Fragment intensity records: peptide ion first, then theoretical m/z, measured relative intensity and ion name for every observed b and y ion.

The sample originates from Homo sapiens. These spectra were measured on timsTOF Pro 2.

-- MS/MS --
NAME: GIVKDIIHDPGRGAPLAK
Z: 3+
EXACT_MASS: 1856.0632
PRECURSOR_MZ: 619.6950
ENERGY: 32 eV
# m/z I(rel) annotation
218.150 5.5 y2+
270.181 7.9 b3+
331.234 5.3 y3+
398.276 3.5 b4+
428.287 9.9 y4+
433.764 100.0 y9++
438.769 4.6 b8++
491.277 5.2 y10++
496.282 6.3 b9++
513.303 11.1 b5+
544.809 7.2 b10++
559.807 15.8 y11++
573.319 10.2 b11++
616.349 13.0 y12++
626.387 17.2 b6+
651.370 3.2 b12++
672.891 11.7 y13++
715.399 23.8 b14++
730.404 38.0 y14++
739.471 8.8 b7+
763.926 5.4 b15++
769.468 7.3 y8+
794.452 26.0 y15++
820.468 14.0 b16++
843.986 17.0 y16++
855.986 16.4 b17++
866.521 11.0 y9+
876.530 8.4 b8+
981.548 11.1 y10+
991.557 22.5 b9+
1118.607 7.0 y11+
1231.691 2.8 y12+

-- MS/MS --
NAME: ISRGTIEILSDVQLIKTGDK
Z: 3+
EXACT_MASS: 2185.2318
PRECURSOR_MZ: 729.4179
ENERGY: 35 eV
# m/z I(rel) annotation
379.214 44.6 b7++
420.209 36.9 y4+
435.756 33.3 b8++
492.298 100.0 b9++
501.303 66.2 y9++
515.294 45.0 b5+
548.304 39.6 y5+
593.327 56.3 b11++
602.333 49.6 y11++
628.378 26.6 b6+
642.862 40.1 b12++
658.875 48.2 y12++
661.388 42.3 y6+
706.891 21.2 b13++
757.420 57.2 b7+
774.472 41.4 y7+
870.504 61.7 b8+
902.531 37.8 y8+
915.515 42.3 y17++
963.057 41.0 b18++
983.588 26.6 b9+
993.565 4.1 y18++
1001.599 50.4 y9+
1020.570 25.7 b19++
1037.081 30.2 y19++
1070.620 40.1 b10+
1116.626 33.3 y10+
1185.647 47.3 b11+
1203.658 20.3 y11+
1284.716 29.3 b12+
1412.774 9.5 b13+

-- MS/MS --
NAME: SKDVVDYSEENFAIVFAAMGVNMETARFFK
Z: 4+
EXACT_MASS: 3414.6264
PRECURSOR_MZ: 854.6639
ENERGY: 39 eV
# m/z I(rel) annotation
430.230 34.6 b4+
621.819 41.2 y10++
633.778 57.5 b11++
644.325 49.0 b6+
668.388 45.8 y5+
707.312 74.5 b12++
715.850 55.6 y12++
751.368 60.1 y13++
786.887 100.0 y14++
799.373 41.8 b14++
807.388 39.2 b7+
860.421 77.1 y15++
894.420 61.4 b8+
909.955 62.7 y16++
922.441 97.4 b16++
966.497 72.6 y17++
1002.016 78.4 y18++
1023.463 60.8 b9+
1152.505 38.6 b10+
1266.548 66.7 b11+
1299.651 54.2 y11+
1413.617 31.4 b12+
1430.692 49.0 y12+

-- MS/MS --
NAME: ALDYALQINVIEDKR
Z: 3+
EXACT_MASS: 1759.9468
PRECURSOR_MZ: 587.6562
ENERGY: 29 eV
# m/z I(rel) annotation
380.222 44.1 y6++
493.785 58.1 y8++
547.283 99.6 y4+
647.340 20.5 b6+
649.875 3.9 y11++
660.367 82.5 y5+
731.407 18.3 y12++
759.436 38.0 y6+
775.398 100.0 b7+
793.925 34.9 b14++
873.479 33.6 y7+
888.483 37.5 b8+
986.563 34.9 y8+
1002.525 27.1 b9+
1101.594 53.7 b10+

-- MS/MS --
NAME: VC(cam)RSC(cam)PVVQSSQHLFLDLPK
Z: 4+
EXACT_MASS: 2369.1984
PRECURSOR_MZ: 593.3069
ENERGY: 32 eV
# m/z I(rel) annotation
244.166 60.7 y2+
332.139 46.7 b5++
357.250 50.7 y3+
380.665 69.6 b6++
416.207 37.4 b3+
430.199 62.6 b7++
472.277 37.8 y4+
491.790 35.5 y8++
503.239 36.7 b4+
543.763 45.6 b9++
555.819 35.5 y9++
585.361 73.3 y5+
599.335 90.7 y10++
642.851 28.5 y11++
663.270 80.4 b5+
706.880 45.6 y12++
732.429 65.6 y6+
756.414 100.0 y13++
760.323 35.5 b6+
805.949 34.4 y14++
845.513 30.4 y7+
854.475 37.8 y15++
859.391 34.8 b7+
958.460 39.3 b8+
982.572 5.6 y8+
1110.631 40.0 y9+
1197.663 20.7 y10+
1284.695 15.9 y11+
1412.753 7.8 y12+

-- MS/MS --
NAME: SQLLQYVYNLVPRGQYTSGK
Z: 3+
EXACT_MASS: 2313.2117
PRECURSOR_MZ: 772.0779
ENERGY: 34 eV
# m/z I(rel) annotation
216.098 33.2 b2+
329.182 37.8 b3+
392.214 20.4 y4+
442.266 24.4 b4+
497.259 16.0 y9++
546.793 18.4 y10++
555.277 16.8 y5+
570.325 24.8 b5+
660.357 12.7 y12++
683.336 22.1 y6+
733.388 10.0 b6+
740.357 8.4 y7+
741.889 29.4 y13++
791.423 31.2 y14++
832.456 9.1 b7+
872.954 26.7 y15++
880.478 1.4 b15++
936.984 100.0 y16++
993.511 39.1 y9+
993.526 35.9 y17++
995.520 14.8 b8+
1050.068 31.7 y18++
1056.050 12.8 b18++
1092.580 2.9 y10+
1109.563 3.4 b9+
1222.647 8.6 b10+
1319.707 5.9 y12+
1321.715 8.8 b11+
1482.770 15.0 y13+
1581.838 5.1 y14+

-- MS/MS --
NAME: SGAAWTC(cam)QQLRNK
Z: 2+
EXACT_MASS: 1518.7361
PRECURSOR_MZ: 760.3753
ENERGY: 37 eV
# m/z I(rel) annotation
417.257 21.0 y3+
473.214 62.9 b5+
530.341 50.8 y4+
574.262 58.9 b6+
658.399 100.0 y5+
734.293 90.3 b7+
786.458 29.8 y6+
862.351 31.4 b8+
946.489 87.1 y7+
990.410 20.2 b9+
1047.536 48.4 y8+
1103.494 16.9 b10+
1233.616 47.6 y9+
1304.653 49.2 y10+
1373.638 42.7 b12+

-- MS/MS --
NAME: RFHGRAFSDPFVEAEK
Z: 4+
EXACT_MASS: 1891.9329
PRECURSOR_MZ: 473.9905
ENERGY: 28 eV
# m/z I(rel) annotation
221.121 39.8 b3++
276.155 22.5 y2+
347.193 17.3 y3+
410.216 30.6 y7++
476.235 29.5 y4+
480.252 38.0 b8++
498.257 20.3 b4+
537.765 38.0 b9++
575.304 100.0 y5+
586.291 91.9 b10++
659.826 15.1 b11++
709.360 15.5 b12++
722.372 36.5 y6+
809.400 17.3 b14++

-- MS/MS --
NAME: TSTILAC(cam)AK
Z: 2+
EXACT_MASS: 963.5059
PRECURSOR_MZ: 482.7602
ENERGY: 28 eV
# m/z I(rel) annotation
378.181 12.7 y3+
403.219 33.2 b4+
449.218 42.2 y4+
562.302 46.6 y5+
675.386 31.4 y6+
776.433 100.0 y7+
863.466 28.9 y8+

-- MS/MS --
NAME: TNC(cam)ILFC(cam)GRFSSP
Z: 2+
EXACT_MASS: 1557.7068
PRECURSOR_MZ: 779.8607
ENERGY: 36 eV
# m/z I(rel) annotation
216.098 36.8 b2+
376.129 67.2 b3+
437.203 23.7 y4+
489.213 52.6 b4+
593.304 28.9 y5+
602.297 37.5 b5+
650.326 49.4 y6+
749.365 19.0 b6+
810.356 86.6 y7+
957.425 100.0 y8+
1070.509 39.1 y9+
1122.518 19.4 b9+
1183.593 13.4 y10+
1269.587 26.5 b10+
1343.624 37.2 y11+
1356.619 40.7 b11+
1443.651 32.8 b12+

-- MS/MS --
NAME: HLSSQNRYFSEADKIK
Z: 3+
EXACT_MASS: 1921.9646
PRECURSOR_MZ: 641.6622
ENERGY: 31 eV
# m/z I(rel) annotation
251.150 57.7 b2+
388.292 38.7 y3+
493.744 34.7 b8++
574.356 37.4 y5+
610.794 60.8 b10++
675.315 41.4 b11++
768.347 47.3 b13++
790.430 35.6 y7+
793.402 50.4 y13++
823.417 33.8 b7+
832.395 62.2 b14++
836.918 67.1 y14++
888.937 39.6 b15++
893.460 100.0 y15++
1133.549 32.9 b9+
1220.581 26.6 b10+

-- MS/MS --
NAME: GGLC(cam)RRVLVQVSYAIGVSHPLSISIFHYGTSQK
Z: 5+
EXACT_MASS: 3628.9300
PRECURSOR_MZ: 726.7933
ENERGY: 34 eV
# m/z I(rel) annotation
362.203 25.6 y3+
410.701 40.4 y7++
463.251 14.8 y4+
484.235 83.5 y8++
506.298 22.6 b9++
520.273 37.0 y5+
570.327 31.6 b10++
584.293 39.4 y10++
619.861 36.7 b11++
663.377 23.6 b12++
683.336 72.1 y6+
684.351 36.7 y12++
744.909 33.0 b13++
780.427 43.4 b14++
789.420 100.0 y14++
820.395 23.6 y7+
836.969 8.4 b15++
857.949 39.1 y15++
865.480 83.5 b16++
901.465 29.0 y16++
915.014 16.8 b17++
958.530 39.4 b18++
967.463 18.2 y8+
979.510 37.7 y18++
1027.060 41.7 b19++
1036.052 31.0 y19++
1167.579 27.6 y10+
1577.832 13.1 y14+